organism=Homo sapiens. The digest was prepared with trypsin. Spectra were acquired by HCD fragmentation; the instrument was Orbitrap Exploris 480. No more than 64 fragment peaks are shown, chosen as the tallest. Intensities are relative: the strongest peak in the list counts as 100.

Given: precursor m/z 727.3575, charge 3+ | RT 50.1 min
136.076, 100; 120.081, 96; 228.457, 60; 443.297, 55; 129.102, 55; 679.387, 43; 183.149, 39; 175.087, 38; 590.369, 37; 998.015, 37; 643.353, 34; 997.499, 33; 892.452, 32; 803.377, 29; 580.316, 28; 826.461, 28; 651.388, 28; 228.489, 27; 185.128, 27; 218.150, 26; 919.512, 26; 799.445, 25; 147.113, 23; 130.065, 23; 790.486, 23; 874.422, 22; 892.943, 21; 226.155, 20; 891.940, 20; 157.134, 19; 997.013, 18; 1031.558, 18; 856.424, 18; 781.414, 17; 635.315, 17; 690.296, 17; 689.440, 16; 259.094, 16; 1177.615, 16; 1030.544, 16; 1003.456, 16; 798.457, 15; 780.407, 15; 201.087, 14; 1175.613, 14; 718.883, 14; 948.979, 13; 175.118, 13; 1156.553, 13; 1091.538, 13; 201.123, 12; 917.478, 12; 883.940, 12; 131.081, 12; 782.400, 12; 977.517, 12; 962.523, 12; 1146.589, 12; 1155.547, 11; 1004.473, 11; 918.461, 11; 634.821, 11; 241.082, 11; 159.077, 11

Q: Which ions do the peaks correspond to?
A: {"120.081": "imm(F)", "129.102": "y_1-H2O", "147.113": "y_1", "201.123": "y_2-NH3", "218.150": "y_2", "443.297": "y_4", "590.369": "y_5", "689.440": "y_6", "690.296": "b_6", "790.486": "y_7", "803.377": "b_7", "874.422": "b_8", "919.512": "y_8", "1003.456": "b_9", "1030.544": "y_9-H2O", "1031.558": "y_9-NH3", "1177.615": "y_10"}

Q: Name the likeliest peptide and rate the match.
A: SDKTEEIAEEEETVFPKAK (0.99)

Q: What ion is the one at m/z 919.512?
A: The signal at m/z 919.512 corresponds to y_8, namely the last 8 residues (ETVFPKAK), charge 1+.

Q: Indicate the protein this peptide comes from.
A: Nucleolar RNA helicase 2 (DDX21, Q9NR30), residues 38 to 56.

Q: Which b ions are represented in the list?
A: b6, b7, b8 and b9.